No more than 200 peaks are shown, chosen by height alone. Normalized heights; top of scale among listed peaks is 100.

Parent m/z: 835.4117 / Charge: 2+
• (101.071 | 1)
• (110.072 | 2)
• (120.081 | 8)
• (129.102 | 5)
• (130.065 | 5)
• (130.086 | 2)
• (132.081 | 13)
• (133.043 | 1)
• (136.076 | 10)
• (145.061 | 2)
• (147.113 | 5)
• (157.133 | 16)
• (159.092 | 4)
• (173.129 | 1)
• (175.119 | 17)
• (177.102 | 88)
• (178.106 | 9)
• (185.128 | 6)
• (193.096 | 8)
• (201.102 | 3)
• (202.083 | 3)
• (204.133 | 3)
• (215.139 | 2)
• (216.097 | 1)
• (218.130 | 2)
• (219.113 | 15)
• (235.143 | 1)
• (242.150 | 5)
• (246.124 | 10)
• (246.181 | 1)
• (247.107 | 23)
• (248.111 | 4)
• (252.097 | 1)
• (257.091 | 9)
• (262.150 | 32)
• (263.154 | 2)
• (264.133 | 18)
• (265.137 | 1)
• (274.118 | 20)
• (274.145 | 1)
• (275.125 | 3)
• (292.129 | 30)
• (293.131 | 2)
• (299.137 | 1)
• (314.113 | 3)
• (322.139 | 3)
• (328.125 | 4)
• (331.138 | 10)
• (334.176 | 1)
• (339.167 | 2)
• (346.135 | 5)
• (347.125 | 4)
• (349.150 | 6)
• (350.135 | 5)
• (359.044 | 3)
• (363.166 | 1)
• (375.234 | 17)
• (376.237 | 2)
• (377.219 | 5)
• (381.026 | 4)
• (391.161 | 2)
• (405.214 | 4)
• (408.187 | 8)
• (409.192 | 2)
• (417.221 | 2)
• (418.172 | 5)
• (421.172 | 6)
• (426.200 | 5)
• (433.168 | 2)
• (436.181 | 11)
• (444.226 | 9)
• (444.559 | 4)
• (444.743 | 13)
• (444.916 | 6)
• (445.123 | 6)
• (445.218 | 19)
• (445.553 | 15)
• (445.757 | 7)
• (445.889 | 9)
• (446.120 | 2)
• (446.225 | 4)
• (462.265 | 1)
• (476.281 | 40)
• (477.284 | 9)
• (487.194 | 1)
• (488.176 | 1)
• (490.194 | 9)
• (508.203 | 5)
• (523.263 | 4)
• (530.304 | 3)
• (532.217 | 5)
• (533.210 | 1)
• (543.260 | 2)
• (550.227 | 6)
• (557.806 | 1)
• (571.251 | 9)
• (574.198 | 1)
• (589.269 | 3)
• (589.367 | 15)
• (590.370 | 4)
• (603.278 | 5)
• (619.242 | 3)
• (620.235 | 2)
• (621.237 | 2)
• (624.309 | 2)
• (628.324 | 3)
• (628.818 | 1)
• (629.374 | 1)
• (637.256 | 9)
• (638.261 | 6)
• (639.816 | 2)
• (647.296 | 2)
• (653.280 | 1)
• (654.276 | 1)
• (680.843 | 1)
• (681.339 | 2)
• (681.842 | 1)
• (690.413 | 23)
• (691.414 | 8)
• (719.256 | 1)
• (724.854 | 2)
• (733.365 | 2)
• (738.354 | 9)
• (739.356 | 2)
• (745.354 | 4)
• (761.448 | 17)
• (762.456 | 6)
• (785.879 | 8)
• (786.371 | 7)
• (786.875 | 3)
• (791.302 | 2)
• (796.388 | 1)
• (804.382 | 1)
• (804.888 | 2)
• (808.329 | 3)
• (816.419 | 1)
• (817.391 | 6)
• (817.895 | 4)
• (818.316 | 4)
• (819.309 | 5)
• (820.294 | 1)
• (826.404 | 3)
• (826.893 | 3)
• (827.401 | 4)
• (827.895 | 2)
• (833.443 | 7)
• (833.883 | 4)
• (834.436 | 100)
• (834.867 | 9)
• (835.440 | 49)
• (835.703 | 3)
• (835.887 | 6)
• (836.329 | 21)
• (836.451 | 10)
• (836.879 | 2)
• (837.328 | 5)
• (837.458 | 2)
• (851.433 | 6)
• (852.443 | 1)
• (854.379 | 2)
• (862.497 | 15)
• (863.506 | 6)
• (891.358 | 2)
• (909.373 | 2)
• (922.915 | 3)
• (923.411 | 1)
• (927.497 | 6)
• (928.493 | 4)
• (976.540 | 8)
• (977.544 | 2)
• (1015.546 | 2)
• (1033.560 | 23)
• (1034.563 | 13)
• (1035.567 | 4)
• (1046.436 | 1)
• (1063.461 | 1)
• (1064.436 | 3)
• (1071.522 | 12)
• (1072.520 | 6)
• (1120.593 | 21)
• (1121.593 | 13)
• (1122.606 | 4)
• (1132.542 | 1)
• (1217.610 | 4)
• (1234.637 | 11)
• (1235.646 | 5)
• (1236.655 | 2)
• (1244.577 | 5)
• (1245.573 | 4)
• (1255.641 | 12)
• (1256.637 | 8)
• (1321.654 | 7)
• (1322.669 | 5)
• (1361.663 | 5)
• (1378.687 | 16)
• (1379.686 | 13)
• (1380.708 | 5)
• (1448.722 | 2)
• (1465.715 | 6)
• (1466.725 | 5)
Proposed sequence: [Carbamidomethyl]-FSGSNSGNTATLTISR
Estimated confidence: very likely
Alternatives: none found
Modified residues: carbamidomethylation on the N-terminus
Calculated monoisotopic mass: 1668.8067 Da
Matched intensity: 47%
Backbone bonds with an ion: 15 of 15
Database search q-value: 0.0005
Precursor neutral mass: 1668.809 Da
Matched peaks:
- a1, 177.10
- y4, 476.28
- y2, 262.15
- b2, 292.13
- y6, 690.41
- y10, 1033.56
- y11, 1120.59
- b2-18, 274.12
- a2, 264.13
- y1, 175.12
- y3, 375.23
- y7, 761.45
- y14, 1378.69
- y5, 589.37
- y8, 862.50
- y11 13C, 1121.59
- y10 13C, 1034.56
- y14 13C, 1379.69
- b4, 436.18
- y12, 1234.64
- b3-18, 331.14
- y4 13C, 477.28
- a1 13C, 178.11
- b6, 637.26
- y9, 976.54
- y6 13C, 691.41
- a4, 408.19
- immonium F, 120.08
- b3, 349.15
- y8 13C, 863.51
- b5, 550.23
- y7 13C, 762.46
- b6 13C, 638.26
- y15, 1465.72
- y12 13C, 1235.65
- b5-18, 532.22
- int(SGSN), 346.14
- b4-18, 418.17
- y14-17, 1361.66
- y15 13C, 1466.73
- y5 13C, 590.37
- p-17(2+) 13C, 827.40
- y12-17, 1217.61
- y10 13C2, 1035.57
- y11 13C2, 1122.61
- int(SN), 202.08
- p-18(2+), 826.40
- p-17(2+), 826.89
- b11-17, 1064.44
- b6-18, 619.24
- b9-18, 891.36
- y9 13C, 977.54
- y2 13C, 263.15
- p-17(2+) 13C2, 827.90
- b2 13C, 293.13
- a4 13C, 409.19
- y3 13C, 376.24
- y15(2+), 733.37
- b9, 909.37
- y10-18, 1015.55
- y15-17(2+), 724.85
- b6-17, 620.24
- int(SG), 145.06
- y12 13C2, 1236.66
- y14-17(2+), 681.34
- int(TL), 215.14
- int(NT), 216.10
- y14-18(2+), 680.84
- a2 13C, 265.14
- y14-17(2+) 13C, 681.84

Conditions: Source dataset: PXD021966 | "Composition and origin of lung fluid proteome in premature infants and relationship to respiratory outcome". Organism: Homo sapiens. Sample details: material: blood plasma; clinical group: intubated premature infant with lung injury. The proteins underwent trypsin digestion. Which instrument and fragmentation? Q Exactive and HCD.